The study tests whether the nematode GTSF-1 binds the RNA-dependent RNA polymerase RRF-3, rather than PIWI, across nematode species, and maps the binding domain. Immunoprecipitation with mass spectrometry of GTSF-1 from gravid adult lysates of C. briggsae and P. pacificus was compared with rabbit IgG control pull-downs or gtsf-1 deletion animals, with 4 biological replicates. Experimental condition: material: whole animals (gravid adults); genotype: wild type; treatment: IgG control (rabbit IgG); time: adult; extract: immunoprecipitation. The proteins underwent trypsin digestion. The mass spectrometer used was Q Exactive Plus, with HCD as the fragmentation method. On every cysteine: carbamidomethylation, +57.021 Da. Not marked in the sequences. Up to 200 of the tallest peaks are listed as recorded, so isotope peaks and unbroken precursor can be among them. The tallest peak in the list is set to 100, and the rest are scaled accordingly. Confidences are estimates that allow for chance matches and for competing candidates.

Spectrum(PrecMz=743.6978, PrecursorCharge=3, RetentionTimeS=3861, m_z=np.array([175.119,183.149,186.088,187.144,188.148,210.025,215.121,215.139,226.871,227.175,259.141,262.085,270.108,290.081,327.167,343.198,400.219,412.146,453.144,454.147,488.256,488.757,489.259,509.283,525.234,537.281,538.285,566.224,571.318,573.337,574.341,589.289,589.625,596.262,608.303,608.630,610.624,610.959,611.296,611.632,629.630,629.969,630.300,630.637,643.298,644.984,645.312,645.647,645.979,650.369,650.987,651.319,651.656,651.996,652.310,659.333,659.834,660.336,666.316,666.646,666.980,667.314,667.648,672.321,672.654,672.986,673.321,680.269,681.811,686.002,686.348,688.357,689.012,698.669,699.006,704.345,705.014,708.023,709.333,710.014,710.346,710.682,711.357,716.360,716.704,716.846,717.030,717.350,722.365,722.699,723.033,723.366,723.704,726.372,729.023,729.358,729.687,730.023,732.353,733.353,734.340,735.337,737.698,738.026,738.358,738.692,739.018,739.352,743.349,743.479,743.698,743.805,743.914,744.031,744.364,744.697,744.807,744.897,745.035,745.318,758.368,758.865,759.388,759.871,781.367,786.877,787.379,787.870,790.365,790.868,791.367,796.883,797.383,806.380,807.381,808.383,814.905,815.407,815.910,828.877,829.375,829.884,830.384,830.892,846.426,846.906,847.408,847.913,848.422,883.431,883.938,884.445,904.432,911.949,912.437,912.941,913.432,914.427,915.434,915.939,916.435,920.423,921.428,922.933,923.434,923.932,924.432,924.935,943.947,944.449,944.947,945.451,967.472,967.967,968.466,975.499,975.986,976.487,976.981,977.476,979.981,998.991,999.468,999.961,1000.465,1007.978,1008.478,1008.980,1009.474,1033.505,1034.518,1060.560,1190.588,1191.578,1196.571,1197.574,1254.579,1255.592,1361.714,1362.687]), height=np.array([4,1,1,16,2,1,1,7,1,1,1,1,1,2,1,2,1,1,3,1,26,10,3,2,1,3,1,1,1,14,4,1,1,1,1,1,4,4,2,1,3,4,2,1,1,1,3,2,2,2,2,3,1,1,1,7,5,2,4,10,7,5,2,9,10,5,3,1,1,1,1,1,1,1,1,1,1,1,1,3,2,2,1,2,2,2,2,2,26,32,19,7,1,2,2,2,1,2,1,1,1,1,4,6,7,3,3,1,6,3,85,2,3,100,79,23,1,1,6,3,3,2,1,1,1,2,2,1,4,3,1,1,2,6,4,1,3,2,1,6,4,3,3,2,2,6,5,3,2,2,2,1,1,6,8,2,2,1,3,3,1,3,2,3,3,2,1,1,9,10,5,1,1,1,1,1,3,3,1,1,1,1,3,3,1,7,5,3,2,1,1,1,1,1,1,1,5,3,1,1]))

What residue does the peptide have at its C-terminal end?
R = arginine.

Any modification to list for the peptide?
Yes, report oxidation on M7.

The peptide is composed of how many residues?
It contains 19 residues.

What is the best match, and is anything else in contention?
TLQGHLM[+15.9949]DLNDMRDPTVTR
Match confidence: confident, 99%

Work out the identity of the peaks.
175.119 is y1 +R | 573.337 is y5 | 688.357 is y6 +D | 975.499 is y8 +MR | 488.256 is y8²⁺ | 659.333 is y11²⁺ +LND | 716.846 is y12²⁺ +D | 790.365 is y13²⁺ +M[+15.9949] | 846.906 is y14²⁺ +L | 915.434 is y15²⁺ +H | 943.947 is y16²⁺ +G | 629.630 is y16³⁺ | 1007.978 is y17²⁺ +Q | 672.321 is y17³⁺ | 710.014 is y18³⁺ +L | 215.139 is b2 +TL | 343.198 is b3 +Q | 400.219 is b4 +G | 537.281 is b5 +H | 1254.579 is b11 | 828.877 is b14²⁺ +MRD | 259.141 is y2-NH3 | 758.368 is y13-CH4SO²⁺ | 814.905 is y14-CH4SO²⁺ | 883.431 is y15-CH4SO²⁺ | 911.949 is y16-CH4SO²⁺ | 999.468 is y17-NH3²⁺ | 848.422 is b8-CH4SO | 1190.588 is b11-CH4SO | 187.144 is a2 | 509.283 is a5 | 722.365 is precursor-CH4SO³⁺ | 737.698 is precursor-H2O³⁺ | 743.698 is precursor³⁺ | 186.088 is int. QG | 188.148 is a2 M+1 | 488.757 is y8²⁺ M+1 | 489.259 is y8²⁺ M+2 | 538.285 is b5 M+1 | 574.341 is y5 M+1 | 629.969 is y16³⁺ M+1 | 630.300 is y16³⁺ M+2 | 630.637 is y16³⁺ M+3 | 659.834 is y11²⁺ M+1 | 660.336 is y11²⁺ M+2 | 672.654 is y17³⁺ M+1 | 672.986 is y17³⁺ M+2 | 673.321 is y17³⁺ M+3 | 710.346 is y18³⁺ M+1 | 710.682 is y18³⁺ M+2 | 717.350 is y12²⁺ M+1 | 722.699 is precursor-CH4SO³⁺ M+1 | 723.033 is precursor-CH4SO³⁺ M+2 | 723.366 is precursor-CH4SO³⁺ M+3 | 738.026 is precursor-H2O³⁺ M+1 | 738.358 is precursor-H2O³⁺ M+2 | 738.692 is precursor-H2O³⁺ M+3 | 744.031 is precursor³⁺ M+1 | 744.364 is precursor³⁺ M+2 | 744.697 is precursor³⁺ M+3 | 758.865 is y13-CH4SO²⁺ M+1 | 790.868 is y13²⁺ M+1 | 791.367 is y13²⁺ M+2 | 815.407 is y14-CH4SO²⁺ M+1 | 815.910 is y14-CH4SO²⁺ M+2 | 829.375 is b14²⁺ M+1 | 829.884 is b14²⁺ M+2 | 830.384 is b14²⁺ M+3 | 847.408 is y14²⁺ M+1 | 847.913 is y14²⁺ M+2 | 883.938 is y15-CH4SO²⁺ M+1 | 884.445 is y15-CH4SO²⁺ M+2 | 915.939 is y15²⁺ M+1 | 916.435 is y15²⁺ M+2 | 944.449 is y16²⁺ M+1 | 944.947 is y16²⁺ M+2 | 945.451 is y16²⁺ M+3 | 1008.478 is y17²⁺ M+1 | 1008.980 is y17²⁺ M+2 | 1009.474 is y17²⁺ M+3 | 1255.592 is b11 M+1